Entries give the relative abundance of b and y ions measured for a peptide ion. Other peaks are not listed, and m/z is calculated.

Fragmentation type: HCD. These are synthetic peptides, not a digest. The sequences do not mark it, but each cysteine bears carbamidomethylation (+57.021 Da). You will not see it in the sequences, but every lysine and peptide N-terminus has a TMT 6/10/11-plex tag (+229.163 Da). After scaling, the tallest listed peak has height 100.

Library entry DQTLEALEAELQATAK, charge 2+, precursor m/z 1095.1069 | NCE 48
m=345.1971;h=100 b1|m=376.2757;h=41 y1|m=447.3128;h=25 y2|m=473.2557;h=65 b2|m=548.3605;h=16 y3|m=574.3034;h=73 b3|
m=619.3976;h=12 y4|m=687.3875;h=44 b4|m=747.4562;h=5 y5|m=816.4301;h=78 b5|m=887.4672;h=53 b6|m=1000.5513;h=15 b7|
m=1129.5939;h=12 b8|m=1200.6310;h=6 b9

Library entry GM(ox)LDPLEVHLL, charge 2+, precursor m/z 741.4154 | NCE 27
m=245.1860;h=2 y2|m=382.2449;h=25 y3|m=481.3133;h=10 y4|m=610.3559;h=2 y5|m=619.3260;h=100 b9(2+)|m=662.3381;h=33 b4|
m=675.8681;h=75 b10(2+)|m=820.4927;h=16 y7|m=872.4749;h=3 b6|m=1001.5175;h=14 b7|m=1100.5859;h=27 b8

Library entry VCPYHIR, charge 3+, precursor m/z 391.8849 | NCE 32
m=175.1190;h=31 y1|m=213.1346;h=18 y3(2+)|m=288.2030;h=33 y2|m=294.6663;h=1 y4(2+)|m=329.2386;h=42 b1|m=343.1927;h=5 y5(2+)|
m=423.2080;h=3 y6(2+)|m=425.2619;h=80 y3|m=443.7258;h=1 b5(2+)|m=489.2693;h=100 b2|m=586.3220;h=3 b3|m=588.3253;h=21 y4|
m=685.3780;h=16 y5|m=749.3854;h=10 b4|m=845.4087;h=2 y6

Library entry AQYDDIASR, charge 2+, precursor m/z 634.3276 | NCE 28
m=175.1190;h=16 y1|m=262.1510;h=2 y2|m=301.2073;h=14 b1|m=333.1881;h=5 y3|m=429.2659;h=11 b2|m=446.2722;h=100 y4|
m=561.2991;h=45 y5|m=592.3292;h=6 b3|m=707.3562;h=40 b4|m=822.3831;h=91 b5|m=839.3893;h=5 y7|m=935.4672;h=12 b6|
m=967.4479;h=6 y8|m=1006.5043;h=14 b7|m=1093.5364;h=10 b8